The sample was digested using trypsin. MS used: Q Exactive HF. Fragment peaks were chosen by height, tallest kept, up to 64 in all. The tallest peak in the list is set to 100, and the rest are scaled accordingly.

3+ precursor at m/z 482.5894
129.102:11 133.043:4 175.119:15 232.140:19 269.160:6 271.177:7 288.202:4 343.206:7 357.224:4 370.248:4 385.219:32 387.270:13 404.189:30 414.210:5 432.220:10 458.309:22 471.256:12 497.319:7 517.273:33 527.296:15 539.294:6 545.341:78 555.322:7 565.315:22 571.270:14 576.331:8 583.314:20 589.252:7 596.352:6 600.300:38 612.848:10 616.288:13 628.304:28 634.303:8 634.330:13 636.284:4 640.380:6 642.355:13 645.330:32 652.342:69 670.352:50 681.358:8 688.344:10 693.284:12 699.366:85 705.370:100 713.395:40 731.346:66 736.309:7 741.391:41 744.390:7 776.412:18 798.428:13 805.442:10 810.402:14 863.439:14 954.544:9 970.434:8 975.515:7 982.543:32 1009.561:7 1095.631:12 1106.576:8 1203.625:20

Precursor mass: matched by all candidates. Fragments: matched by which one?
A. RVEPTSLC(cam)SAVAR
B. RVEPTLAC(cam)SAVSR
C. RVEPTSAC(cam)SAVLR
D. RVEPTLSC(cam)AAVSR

RVEPTSAC(cam)SAVLR, candidate C. b and y ions that find a matching peak: 8 for A, 6 for B, 14 for C and 6 for D.

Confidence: near certain, 99%
Fragment annotation: 705.370 [y6], 545.341 [y5], 652.342 [b6-H2O], 670.352 [b6], 741.391 [b7], 713.395 [a7], 645.330 [y12++], 385.219 [b3], 565.315 [b5-H2O], 458.309 [y4], 583.314 [b5], 776.412 [y7], 175.119 [y1], 863.439 [y8], 571.270 [b11-NH3++], 642.355 [a6], 387.270 [y3], 432.220 [y8++], 688.344 [y6-NH3], 970.434 [b9-H2O], 555.322 [a5], 271.177 [y2-NH3], 133.043 [C(cam) immonium], 288.202 [y2], 370.248 [y3-NH3], 357.224 [a3]
Further peaks fit a co-eluting peptide: RQELITQSQTLK, 3+, precursor 482.28. Ions: 414.210 [b3], 527.296 [b4], 576.331 [y5], 640.380 [b5], 805.442 [y7]